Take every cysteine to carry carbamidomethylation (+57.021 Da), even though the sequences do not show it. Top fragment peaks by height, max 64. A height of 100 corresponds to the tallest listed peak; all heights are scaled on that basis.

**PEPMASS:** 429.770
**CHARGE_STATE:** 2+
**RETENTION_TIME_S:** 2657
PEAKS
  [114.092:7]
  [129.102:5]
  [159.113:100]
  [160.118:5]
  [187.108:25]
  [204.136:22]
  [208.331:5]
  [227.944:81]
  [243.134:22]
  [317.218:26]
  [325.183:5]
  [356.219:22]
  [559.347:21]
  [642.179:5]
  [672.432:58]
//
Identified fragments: 204.136 [y2], 317.218 [y3], 559.347 [y5], 672.432 [y6], 187.108 [b2], 129.102 [y1-H2O], 159.113 [a2], 243.134 [int(LE)], 356.219 [int(LEL)], 160.118 [a2 isotope]
Call: SVLELLGK (98%)
Modified residues: none | Cleavages seen: 4 of 7 | Observed mass: 857.525 Da

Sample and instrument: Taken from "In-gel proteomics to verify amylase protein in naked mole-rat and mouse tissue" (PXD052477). The study covers Mus musculus and Heterocephalus glaber. Sample conditions: extract: in-gel tryptic digest. Protease used: trypsin. The spectra come from Orbitrap Exploris 480, and fragmentation was by HCD.